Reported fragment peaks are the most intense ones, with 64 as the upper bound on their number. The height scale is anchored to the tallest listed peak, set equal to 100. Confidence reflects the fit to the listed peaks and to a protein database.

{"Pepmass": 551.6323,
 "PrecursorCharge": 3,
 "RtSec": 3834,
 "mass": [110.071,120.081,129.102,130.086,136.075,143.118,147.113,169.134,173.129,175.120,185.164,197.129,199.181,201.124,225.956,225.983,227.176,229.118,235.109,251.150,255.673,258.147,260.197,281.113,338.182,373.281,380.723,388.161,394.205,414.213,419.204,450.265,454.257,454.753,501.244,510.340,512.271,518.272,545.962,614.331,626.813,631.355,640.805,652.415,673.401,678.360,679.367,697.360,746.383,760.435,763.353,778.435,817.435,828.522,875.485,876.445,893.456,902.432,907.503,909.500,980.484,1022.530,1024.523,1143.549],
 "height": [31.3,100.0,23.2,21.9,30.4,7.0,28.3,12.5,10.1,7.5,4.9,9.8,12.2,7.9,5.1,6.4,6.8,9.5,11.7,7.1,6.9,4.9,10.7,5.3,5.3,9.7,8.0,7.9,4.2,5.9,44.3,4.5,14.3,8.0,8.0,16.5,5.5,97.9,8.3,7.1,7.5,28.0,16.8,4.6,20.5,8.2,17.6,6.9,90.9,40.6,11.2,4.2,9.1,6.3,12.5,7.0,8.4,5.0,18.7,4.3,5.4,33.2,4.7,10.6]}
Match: RFDVLDFSYHLLK
How sure: very high
Could also be: n/a
PTMs: none
Formula: C79H117N19O20
Mass error: +1.7 ppm
Labelled peaks: imm H 110.071 | imm F 120.081 | y1-H2O 129.102 | y1-NH3 130.086 | imm Y 136.075 | y1 147.113 | int LL-CO 199.181 | int LD-CO 201.124 | int LL 227.176 | int LD 229.118 | int FS 235.109 | int HL 251.150 | y4++ 255.673 | y2 260.197 | y3 373.281 | y6++ 380.723 | int SYH 388.161 | int YHL 414.213 | b3 419.204 | y7++ 454.257 | b4-NH3 501.244 | y4 510.340 | b4 518.272 | b5-NH3 614.331 | b5 631.355 | b10++ 640.805 | y5 673.401 | b6 746.383 | y6 760.435 | b7 893.456 | y7 907.503 | b8 980.484 | y8 1022.530 | b9 1143.549

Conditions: The origin of the sample is Scophthalmus maximus. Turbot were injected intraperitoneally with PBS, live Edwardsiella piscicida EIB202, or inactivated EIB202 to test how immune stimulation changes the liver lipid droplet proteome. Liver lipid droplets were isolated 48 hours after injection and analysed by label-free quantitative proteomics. Sample conditions: material: liver lipid droplets; time: 48 hours post-injection; treatment: PBS injection (control). Proteins were proteolysed with trypsin. For these measurements the instrument was Q Exactive HF and fragmentation was done by HCD.